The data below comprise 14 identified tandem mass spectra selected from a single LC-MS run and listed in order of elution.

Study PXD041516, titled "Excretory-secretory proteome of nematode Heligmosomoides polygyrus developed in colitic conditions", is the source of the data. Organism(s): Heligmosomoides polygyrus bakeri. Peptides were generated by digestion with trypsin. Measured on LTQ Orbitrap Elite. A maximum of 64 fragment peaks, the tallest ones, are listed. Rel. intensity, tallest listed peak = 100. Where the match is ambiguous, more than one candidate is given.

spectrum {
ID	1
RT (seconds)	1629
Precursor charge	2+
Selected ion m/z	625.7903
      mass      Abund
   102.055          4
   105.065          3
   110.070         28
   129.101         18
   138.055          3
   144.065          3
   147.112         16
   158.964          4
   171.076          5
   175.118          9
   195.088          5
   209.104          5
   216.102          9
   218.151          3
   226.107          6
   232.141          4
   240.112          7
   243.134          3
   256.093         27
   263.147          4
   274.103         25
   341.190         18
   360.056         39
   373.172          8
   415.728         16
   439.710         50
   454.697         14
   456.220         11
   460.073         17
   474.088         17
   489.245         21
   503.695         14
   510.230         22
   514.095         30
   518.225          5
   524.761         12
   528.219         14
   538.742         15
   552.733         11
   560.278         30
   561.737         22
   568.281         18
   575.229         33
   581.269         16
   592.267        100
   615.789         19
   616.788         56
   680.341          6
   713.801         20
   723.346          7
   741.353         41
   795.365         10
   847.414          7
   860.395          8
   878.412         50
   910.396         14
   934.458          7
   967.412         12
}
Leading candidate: DSAVHAVDDGHK [99%]
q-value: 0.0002; Residues whose order the peaks leave open: none
Peak assignments:
110.07: imm. H
129.10: y1-H2O+
147.11: y1+
195.09: internal GH
209.10: internal HA
256.09: b3-H2O+
274.10: b3+
341.19: y3+
373.17: b4+
439.71: y8++
456.22: y4+
489.25: y9++
510.23: b5+
524.76: y10++
552.73: b11++
568.28: y11++
581.27: b6+
616.79: parent-H2O++
680.34: b7+
723.35: y7-H2O+
741.35: y7+
795.37: b8+
860.40: y8-H2O+
878.41: y8+
910.40: b9+
967.41: b10+

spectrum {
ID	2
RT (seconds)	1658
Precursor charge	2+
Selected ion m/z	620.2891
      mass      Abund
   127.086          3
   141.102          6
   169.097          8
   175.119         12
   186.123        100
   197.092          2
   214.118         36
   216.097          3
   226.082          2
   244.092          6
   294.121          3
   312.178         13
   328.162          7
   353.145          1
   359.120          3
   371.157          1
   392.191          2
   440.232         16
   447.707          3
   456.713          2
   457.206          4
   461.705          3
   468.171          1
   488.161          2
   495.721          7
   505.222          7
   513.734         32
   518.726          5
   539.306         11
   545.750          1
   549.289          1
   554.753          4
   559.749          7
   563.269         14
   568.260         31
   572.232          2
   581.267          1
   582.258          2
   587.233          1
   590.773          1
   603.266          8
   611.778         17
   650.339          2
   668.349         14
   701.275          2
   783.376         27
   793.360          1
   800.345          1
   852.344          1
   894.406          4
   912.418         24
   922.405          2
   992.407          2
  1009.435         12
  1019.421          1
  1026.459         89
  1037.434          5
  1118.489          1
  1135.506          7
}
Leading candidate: NVNEDEVQHR [99%]
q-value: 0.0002; Residues whose order the peaks leave open: none
Peak assignments:
175.12: y1+
186.12: a2+
197.09: b2-NH3+
214.12: b2+
216.10: internal NE-CO
226.08: internal NE-H2O
244.09: internal NE
312.18: y2+
328.16: b3+
359.12: internal NED
392.19: y6++
440.23: y3+
447.71: y7-H2O++
456.71: y7++
457.21: b4+
488.16: internal NEDE
505.22: y8-NH3++
513.73: y8++
539.31: y4+
554.75: y9-NH3++
563.27: y9++
572.23: b5+
611.78: parent-NH3++
650.34: y5-H2O+
668.35: y5+
701.28: b6+
783.38: y6+
800.35: b7+
894.41: y7-H2O+
912.42: y7+
1009.44: y8-NH3+
1026.46: y8+

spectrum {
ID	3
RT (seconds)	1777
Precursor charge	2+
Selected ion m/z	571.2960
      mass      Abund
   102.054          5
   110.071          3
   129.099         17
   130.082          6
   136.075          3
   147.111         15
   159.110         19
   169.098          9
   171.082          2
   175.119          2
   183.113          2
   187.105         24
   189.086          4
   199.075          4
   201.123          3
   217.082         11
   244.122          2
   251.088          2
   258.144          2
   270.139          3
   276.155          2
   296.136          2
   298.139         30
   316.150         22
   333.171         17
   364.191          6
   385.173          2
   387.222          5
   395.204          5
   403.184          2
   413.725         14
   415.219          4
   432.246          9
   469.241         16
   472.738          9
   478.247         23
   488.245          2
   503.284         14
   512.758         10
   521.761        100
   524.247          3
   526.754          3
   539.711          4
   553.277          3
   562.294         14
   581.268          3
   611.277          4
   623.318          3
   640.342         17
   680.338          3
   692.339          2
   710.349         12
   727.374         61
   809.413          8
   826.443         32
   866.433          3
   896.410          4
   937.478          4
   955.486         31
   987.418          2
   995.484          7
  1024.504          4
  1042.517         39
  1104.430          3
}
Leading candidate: VSEVSHAVGEK [99%]
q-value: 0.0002; Residues whose order the peaks leave open: none
Peak assignments:
102.05: imm. E
110.07: imm. H
147.11: y1+
159.11: a2+
169.10: b2-H2O+
187.11: b2+
189.09: internal SE-CO
217.08: internal SE
258.14: y2-H2O+
276.16: y2+
296.14: internal SHA
298.14: b3-H2O+
316.15: b3+
364.19: y7++
387.22: a4+
395.20: internal VSHA
403.18: internal SEVS
413.73: y8++
415.22: b4+
432.25: y4+
469.24: y9-H2O++
478.25: y9++
503.28: y5+
512.76: y10-H2O++
521.76: y10++
562.29: parent-H2O++
623.32: y6-NH3+
640.34: y6+
692.34: b7-H2O+
710.35: b7+
727.37: y7+
809.41: b8+
826.44: y8+
866.43: b9+
937.48: y9-H2O+
955.49: y9+
995.48: b10+
1024.50: y10-H2O+
1042.52: y10+

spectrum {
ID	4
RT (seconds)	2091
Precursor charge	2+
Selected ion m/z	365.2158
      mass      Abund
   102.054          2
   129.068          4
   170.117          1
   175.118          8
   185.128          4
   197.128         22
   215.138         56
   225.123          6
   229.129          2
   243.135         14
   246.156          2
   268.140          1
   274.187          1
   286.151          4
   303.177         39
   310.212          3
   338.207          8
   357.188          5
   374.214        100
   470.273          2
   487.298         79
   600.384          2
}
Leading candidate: EIIAGAR [99%]
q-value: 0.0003; Residues whose order the peaks leave open: none
Peak assignments:
102.05: a1+
175.12: y1+
185.13: internal IA
215.14: a2+
225.12: b2-H2O+
229.13: y2-NH3+
243.14: b2+
246.16: y2+
286.15: y3-NH3+
303.18: y3+
338.21: b3-H2O+
357.19: y4-NH3+
374.21: y4+
470.27: y5-NH3+
487.30: y5+
600.38: y6+

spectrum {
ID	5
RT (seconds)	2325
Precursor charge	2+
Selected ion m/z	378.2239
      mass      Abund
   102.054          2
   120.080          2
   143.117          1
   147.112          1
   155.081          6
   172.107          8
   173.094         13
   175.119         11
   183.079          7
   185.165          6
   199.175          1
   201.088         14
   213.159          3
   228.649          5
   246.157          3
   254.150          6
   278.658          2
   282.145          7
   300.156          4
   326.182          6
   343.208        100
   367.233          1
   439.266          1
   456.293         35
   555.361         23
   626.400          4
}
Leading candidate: EAVLPAR [99%]
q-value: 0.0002; Residues whose order the peaks leave open: none
Peak assignments:
102.05: a1+
173.09: a2+
175.12: y1+
183.08: b2-H2O+
185.17: internal VL-CO
201.09: b2+
213.16: internal VL
228.65: y4++
246.16: y2+
282.15: b3-H2O+
300.16: b3+
326.18: y3-NH3+
343.21: y3+
439.27: y4-NH3+
456.29: y4+
555.36: y5+
626.40: y6+

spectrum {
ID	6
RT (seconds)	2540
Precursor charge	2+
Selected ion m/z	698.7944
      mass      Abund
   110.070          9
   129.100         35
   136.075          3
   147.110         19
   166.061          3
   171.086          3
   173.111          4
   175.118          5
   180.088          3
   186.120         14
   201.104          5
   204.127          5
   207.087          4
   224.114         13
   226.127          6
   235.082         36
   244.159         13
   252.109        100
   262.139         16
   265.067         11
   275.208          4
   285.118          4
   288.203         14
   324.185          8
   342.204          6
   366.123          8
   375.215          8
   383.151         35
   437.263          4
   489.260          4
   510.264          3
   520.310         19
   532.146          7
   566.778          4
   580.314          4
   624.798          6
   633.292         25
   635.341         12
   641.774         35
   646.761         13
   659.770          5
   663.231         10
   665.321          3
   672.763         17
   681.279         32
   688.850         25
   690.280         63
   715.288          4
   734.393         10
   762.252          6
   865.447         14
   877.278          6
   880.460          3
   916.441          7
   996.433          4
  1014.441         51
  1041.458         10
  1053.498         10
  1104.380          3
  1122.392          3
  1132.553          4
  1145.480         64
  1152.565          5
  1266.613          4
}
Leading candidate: NHMC[Methylthio]MVDTSGKK [99%]
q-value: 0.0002; Residues whose order the peaks leave open: T8-G10
Peak assignments:
110.07: imm. H
147.11: y1+
224.11: a2+
235.08: b2-NH3+
252.11: b2+
275.21: y2+
366.12: b3-NH3+
383.15: b3+
520.31: y5+
532.15: b4+
635.34: y6+
641.77: y11++
690.28: parent-NH3++
734.39: y7+
762.25: b6+
865.45: y8+
877.28: b7+
996.43: y9-H2O+
1014.44: y9+
1104.38: b10-H2O+
1122.39: b10+
1145.48: y10+

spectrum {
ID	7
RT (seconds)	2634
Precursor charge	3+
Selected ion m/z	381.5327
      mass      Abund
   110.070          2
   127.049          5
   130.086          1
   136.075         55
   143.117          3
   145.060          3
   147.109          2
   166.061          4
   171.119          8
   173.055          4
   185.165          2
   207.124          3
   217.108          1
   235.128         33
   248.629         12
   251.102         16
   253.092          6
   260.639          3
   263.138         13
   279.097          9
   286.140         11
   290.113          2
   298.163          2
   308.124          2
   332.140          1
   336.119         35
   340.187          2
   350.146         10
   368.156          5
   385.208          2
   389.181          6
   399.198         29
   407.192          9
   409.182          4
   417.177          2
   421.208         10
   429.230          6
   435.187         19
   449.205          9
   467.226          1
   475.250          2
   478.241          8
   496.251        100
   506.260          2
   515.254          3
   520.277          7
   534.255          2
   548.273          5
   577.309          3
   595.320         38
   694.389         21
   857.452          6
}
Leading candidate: IGDYVVPHDK [99%]
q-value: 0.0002; Residues whose order the peaks leave open: G2-D3, H8-K10
Peak assignments:
110.07: imm. H
130.09: y1-NH3+
136.08: imm. Y
143.12: a2+
145.06: internal GD-CO
173.06: internal GD
248.63: y4++
251.10: internal DY-CO
253.09: internal HD
263.14: internal YV
279.10: internal DY
286.14: b3+
298.16: y5++
336.12: internal GDY
350.15: internal PHD
399.20: y3+
421.21: a4+
429.23: y7++
435.19: internal GDYV
449.21: b4+
478.24: y4-H2O+
496.25: y4+
515.25: y9++
520.28: a5+
548.27: b5+
577.31: y5-H2O+
595.32: y5+
694.39: y6+
857.45: y7+

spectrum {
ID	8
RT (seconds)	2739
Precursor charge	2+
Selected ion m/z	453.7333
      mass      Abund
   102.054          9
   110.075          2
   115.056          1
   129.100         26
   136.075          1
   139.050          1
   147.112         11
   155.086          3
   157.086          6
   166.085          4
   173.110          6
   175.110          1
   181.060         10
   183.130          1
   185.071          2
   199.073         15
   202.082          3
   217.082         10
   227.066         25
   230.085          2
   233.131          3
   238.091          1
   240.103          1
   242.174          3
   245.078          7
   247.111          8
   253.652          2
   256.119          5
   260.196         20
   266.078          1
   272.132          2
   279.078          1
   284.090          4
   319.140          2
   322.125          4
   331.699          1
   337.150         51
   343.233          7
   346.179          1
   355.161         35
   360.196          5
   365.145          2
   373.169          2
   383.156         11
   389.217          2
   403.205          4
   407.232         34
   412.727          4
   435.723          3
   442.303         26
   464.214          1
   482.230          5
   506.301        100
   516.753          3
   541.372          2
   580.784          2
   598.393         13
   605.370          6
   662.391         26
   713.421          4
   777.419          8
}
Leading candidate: EDGVVM[Oxidation]LK [99%]
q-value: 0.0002; Residues whose order the peaks leave open: none
Peak assignments:
102.05: a1+
147.11: y1+
217.08: a2+
227.07: b2-H2O+
245.08: b2+
247.11: internal VM[Oxidation]
253.65: y4++
260.20: y2+
284.09: b3-H2O+
331.70: y6++
343.23: y3-CH4SO+
346.18: internal VVM[Oxidation]
360.20: internal VM[Oxidation]L
383.16: b4-H2O+
389.22: y7++
407.23: y3+
442.30: y4-CH4SO+
482.23: b5-H2O+
506.30: y4+
541.37: y5-CH4SO+
598.39: y6-CH4SO+
605.37: y5+
662.39: y6+
713.42: y7-CH4SO+
777.42: y7+

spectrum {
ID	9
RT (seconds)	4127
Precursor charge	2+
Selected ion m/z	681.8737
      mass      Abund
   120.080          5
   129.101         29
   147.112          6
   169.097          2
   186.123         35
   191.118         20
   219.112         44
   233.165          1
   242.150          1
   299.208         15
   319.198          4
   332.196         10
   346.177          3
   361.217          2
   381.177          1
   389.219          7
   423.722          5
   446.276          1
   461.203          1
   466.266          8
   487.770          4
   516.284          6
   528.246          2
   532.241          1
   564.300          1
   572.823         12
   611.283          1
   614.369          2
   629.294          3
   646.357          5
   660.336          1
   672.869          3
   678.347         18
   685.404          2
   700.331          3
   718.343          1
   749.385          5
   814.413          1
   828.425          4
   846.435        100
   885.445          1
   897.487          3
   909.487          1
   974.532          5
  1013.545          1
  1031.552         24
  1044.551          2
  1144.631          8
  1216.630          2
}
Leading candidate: AFIGKPAPDFTAK [99%]
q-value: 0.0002; Residues whose order the peaks leave open: P8-D9, T11-A12
Peak assignments:
120.08: imm. F
129.10: y1-H2O+
147.11: y1+
169.10: internal PA
186.12: internal GK
191.12: a2+
219.11: b2+
299.21: internal IGK
319.20: y3+
332.20: b3+
381.18: internal PAPD
389.22: b4+
423.72: y8++
446.28: internal FIGK
461.20: internal PDFT
466.27: y4+
487.77: y9++
516.28: y10++
528.25: internal PAPDF
532.24: internal PDFTA
564.30: b11-H2O++
572.82: y11++
614.37: b6+
629.29: internal PAPDFT
646.36: y12++
660.34: y6-H2O+
672.87: parent-H2O++
678.35: y6+
685.40: b7+
749.39: y7+
828.43: y8-H2O+
846.44: y8+
897.49: b9+
974.53: y9+
1013.55: y10-H2O+
1031.55: y10+
1044.55: b10+
1144.63: y11+
1216.63: b12+

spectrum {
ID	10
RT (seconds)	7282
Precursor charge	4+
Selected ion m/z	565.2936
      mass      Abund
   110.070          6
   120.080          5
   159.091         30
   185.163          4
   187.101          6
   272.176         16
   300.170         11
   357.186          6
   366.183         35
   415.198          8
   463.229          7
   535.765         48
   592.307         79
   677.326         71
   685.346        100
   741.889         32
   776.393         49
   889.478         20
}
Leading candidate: HDIPVDVLWLDIEHTDGKR [99%]
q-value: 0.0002; Residues whose order the peaks leave open: H1-P4, V5-D6, D11-E13, H14-T15, D16-R19
Peak assignments:
110.07: imm. H
159.09: y4+++
272.18: internal LW-CO
300.17: internal LW
357.19: y6++
415.20: internal WLD
463.23: b4+
535.77: y9++
592.31: y10++
677.33: b6+
685.35: y11++
741.89: y12++
776.39: b7+
889.48: b8+

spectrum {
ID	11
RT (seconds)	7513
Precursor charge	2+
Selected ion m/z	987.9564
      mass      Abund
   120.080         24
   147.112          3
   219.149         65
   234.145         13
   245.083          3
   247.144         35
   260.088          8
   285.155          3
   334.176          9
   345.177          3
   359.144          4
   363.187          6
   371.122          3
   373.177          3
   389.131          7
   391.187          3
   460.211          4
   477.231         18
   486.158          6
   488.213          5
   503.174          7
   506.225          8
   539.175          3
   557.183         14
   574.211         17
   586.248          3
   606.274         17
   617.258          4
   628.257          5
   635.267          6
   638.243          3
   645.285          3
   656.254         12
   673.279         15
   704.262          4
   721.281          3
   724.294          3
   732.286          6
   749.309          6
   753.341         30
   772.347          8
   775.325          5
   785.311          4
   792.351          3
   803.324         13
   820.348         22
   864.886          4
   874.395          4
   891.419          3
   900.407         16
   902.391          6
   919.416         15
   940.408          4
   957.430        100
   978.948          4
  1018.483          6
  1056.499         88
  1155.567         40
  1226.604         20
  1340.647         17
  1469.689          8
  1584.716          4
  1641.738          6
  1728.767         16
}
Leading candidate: FVSGDENAVVGFFENESK [99%]
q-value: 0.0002; Residues whose order the peaks leave open: F1-V2
Peak assignments:
120.08: imm. F
147.11: y1+
219.15: a2+
234.15: y2+
247.14: b2+
260.09: internal SGD
285.16: internal NAV
334.18: b3+
345.18: y3-H2O+
363.19: y3+
389.13: internal SGDE
477.23: y4+
488.21: b5-H2O+
506.23: b5+
606.27: y5+
617.26: b6-H2O+
635.27: b6+
732.29: b7-NH3+
749.31: b7+
753.34: y6+
792.35: a8+
803.32: b8-NH3+
820.35: b8+
864.89: y16++
891.42: a9+
900.41: y7+
902.39: b9-NH3+
919.42: b9+
940.41: y8-NH3+
957.43: y8+
978.95: parent-H2O++
1018.48: b10+
1056.50: y9+
1155.57: y10+
1226.60: y11+
1340.65: y12+
1469.69: y13+
1584.72: y14+
1641.74: y15+
1728.77: y16+

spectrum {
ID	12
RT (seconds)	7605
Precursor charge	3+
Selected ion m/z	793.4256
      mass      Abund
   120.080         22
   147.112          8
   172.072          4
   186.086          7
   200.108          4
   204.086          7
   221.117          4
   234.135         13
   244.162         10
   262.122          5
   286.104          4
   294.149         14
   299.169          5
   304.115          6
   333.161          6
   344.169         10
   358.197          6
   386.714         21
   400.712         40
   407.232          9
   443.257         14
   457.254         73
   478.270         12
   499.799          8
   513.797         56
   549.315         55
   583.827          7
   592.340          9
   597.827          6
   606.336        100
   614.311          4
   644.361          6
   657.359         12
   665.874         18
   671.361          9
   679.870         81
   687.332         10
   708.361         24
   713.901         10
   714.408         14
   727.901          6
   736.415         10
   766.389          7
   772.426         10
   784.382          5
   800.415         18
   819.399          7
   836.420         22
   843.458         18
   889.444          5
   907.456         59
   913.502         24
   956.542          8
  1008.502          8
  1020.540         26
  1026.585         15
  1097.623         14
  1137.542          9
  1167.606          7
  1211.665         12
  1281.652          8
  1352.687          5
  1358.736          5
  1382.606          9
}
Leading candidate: NGLHHQILLANFLAQTEALM[Oxidation]K [99%]
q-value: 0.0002; Residues whose order the peaks leave open: N1-G2, L3-Q6, T16-E17
Peak assignments:
120.08: imm. F
147.11: y1+
172.07: b2+
186.09: internal AN
294.15: y2+
299.17: internal LAN
344.17: b6++
400.71: b7++
407.23: y3+
457.25: b8++
478.27: y4+
513.80: b9++
549.32: b10++
597.83: b11-NH3++
606.34: b11++
644.36: y6-CH4SO+
671.36: b12-NH3++
679.87: b12++
687.33: b6+
708.36: y6+
727.90: b13-NH3++
736.42: b13++
772.43: a7+
800.42: b7+
819.40: y7-NH3+
836.42: y7+
843.46: y8-CH4SO+
889.44: y8-H2O+
907.46: y8+
913.50: b8+
956.54: y9-CH4SO+
1020.54: y9+
1026.59: b9+
1097.62: b10+
1167.61: y10+
1211.67: b11+
1281.65: y11+
1352.69: y12+
1358.74: b12+

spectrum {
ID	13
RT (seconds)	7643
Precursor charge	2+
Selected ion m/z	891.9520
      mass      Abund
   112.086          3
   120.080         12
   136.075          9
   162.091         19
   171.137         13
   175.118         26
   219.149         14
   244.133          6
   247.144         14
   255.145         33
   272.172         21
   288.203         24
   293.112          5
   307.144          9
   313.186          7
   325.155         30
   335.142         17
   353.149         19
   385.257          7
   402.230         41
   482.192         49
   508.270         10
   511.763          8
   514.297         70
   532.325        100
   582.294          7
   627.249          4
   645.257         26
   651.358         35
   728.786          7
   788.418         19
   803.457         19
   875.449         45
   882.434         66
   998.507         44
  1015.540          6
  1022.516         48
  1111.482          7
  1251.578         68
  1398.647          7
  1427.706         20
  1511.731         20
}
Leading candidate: VFSTFWPDRDFLPR [99%]
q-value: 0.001; Residues whose order the peaks leave open: V1-F2, S3-F5, P7-D8, R9-D10
Peak assignments:
112.09: imm. R-NH3
120.08: imm. F
175.12: y1+
219.15: a2+
247.14: b2+
255.15: y2-NH3+
272.17: y2+
385.26: y3+
508.27: y8++
532.33: y4+
582.29: b5+
803.46: y6+
998.51: y8-NH3+
1015.54: y8+
1251.58: b10+
1398.65: b11+
1511.73: b12+

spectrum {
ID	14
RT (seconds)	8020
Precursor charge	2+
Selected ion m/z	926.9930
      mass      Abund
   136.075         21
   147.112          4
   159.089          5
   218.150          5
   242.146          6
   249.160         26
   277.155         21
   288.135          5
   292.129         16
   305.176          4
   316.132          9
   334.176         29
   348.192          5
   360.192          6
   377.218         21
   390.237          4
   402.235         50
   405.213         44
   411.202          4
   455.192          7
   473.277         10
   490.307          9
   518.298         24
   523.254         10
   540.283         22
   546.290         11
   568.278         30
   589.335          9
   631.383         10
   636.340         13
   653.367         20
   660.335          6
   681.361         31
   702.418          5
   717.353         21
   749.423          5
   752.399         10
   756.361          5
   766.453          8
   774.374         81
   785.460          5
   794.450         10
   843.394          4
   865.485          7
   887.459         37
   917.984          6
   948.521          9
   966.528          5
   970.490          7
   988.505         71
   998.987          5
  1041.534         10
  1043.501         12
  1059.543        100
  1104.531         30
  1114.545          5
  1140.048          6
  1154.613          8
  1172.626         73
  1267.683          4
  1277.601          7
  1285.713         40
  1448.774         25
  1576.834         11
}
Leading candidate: YLGAYLLATLGGNGSPSAK [99%]
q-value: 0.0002; Residues whose order the peaks leave open: Y1-L2, G14-S15, P16-S17
Peak assignments:
136.08: imm. Y
147.11: y1+
218.15: y2+
249.16: a2+
277.16: b2+
292.13: internal GAY
334.18: b3+
348.19: internal AYL
377.22: a4+
390.24: internal YLL
402.24: y4+
405.21: b4+
540.28: a5+
546.29: y6+
568.28: b5+
653.37: a6+
660.34: y7+
681.36: b6+
717.35: y8+
756.36: y9-H2O+
766.45: a7+
774.37: y9+
794.45: b7+
865.49: b8+
887.46: y10+
917.98: parent-H2O++
948.52: b9-H2O+
966.53: b9+
970.49: y11-H2O+
988.51: y11+
1041.53: y12-H2O+
1059.54: y12+
1154.61: y13-H2O+
1172.63: y13+
1285.71: y14+
1448.77: y15+
1576.83: y17+